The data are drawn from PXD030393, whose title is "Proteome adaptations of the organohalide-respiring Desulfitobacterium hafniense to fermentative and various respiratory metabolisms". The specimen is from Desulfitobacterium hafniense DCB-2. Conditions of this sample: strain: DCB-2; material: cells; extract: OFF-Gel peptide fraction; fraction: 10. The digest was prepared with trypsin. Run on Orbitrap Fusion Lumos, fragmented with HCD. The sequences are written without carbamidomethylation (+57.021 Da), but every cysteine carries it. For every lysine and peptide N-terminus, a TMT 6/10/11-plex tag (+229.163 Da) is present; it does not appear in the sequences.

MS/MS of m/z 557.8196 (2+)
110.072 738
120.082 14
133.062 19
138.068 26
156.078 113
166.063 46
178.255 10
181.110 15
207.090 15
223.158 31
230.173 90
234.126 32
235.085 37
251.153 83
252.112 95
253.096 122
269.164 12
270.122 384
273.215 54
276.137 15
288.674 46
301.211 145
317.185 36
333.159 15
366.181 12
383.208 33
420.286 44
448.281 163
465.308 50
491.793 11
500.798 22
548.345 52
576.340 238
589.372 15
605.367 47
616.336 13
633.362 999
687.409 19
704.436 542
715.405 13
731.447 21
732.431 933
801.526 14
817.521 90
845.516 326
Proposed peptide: AFQGVIHN (very strong)
Chemical formula: C48[13C]4H80N13[15N]O13 | Monoisotopic mass: 1113.6134 Da | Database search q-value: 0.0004 | Taxon: Desulfitobacterium hafniense | Observed mass: 1113.625 Da | Peptide ends: one end was not made by the enzyme
Ions assigned: [(633.362, "b4"), (732.431, "b5"), (110.072, "immonium H"), (704.436, "a5"), (270.122, "y2"), (845.516, "b6"), (576.340, "b3"), (448.281, "b2"), (301.211, "b1"), (253.096, "y2-NH3"), (252.112, "y2-H2O"), (230.173, "intact tag"), (817.521, "a6"), (251.153, "int. IH"), (273.215, "a1"), (548.345, "a3"), (605.367, "a4"), (420.286, "a2"), (383.208, "y3"), (223.158, "int. IH-CO"), (133.062, "y1"), (276.137, "int. FQ"), (333.159, "int. FQG"), (120.082, "immonium F"), (715.405, "b5-NH3"), (616.336, "b4-NH3"), (366.181, "y3-NH3"), (491.793, "b7++")]